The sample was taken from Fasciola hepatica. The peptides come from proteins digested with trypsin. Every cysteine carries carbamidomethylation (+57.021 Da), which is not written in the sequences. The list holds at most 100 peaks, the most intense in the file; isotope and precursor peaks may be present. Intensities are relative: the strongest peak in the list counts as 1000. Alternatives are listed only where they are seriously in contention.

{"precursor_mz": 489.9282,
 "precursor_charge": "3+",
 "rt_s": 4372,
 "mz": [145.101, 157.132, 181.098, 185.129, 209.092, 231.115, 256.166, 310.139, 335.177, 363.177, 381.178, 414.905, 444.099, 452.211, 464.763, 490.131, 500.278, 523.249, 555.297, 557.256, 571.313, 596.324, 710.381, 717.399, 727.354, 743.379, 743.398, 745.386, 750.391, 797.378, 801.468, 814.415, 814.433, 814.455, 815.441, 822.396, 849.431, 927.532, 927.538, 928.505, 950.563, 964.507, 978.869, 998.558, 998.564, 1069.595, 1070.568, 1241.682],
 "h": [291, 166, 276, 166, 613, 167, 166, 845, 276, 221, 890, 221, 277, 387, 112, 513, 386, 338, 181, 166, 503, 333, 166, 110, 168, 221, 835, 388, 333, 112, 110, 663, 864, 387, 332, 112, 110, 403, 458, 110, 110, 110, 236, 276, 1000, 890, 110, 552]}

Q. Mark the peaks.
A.
596.324 y5
743.398 y6
814.433 y7
998.558 y9
1069.595 y10
1241.682 y12
209.092 b2-H2O
310.139 b3-H2O
381.178 b4-H2O
523.249 b6-H2O
185.129 AI internal
256.166 AAI internal
815.441 y7 iso1

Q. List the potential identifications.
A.
#1 EPTAAAIAFNHIGR, 0.99

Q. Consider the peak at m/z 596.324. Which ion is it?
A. m/z 596.324, ion y5, the last 5 residues (NHIGR), charge 1+.

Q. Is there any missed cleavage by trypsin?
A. The peptide contains none.

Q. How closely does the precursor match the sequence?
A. Error in ppm: -0.2 (calculated m/z 489.9283).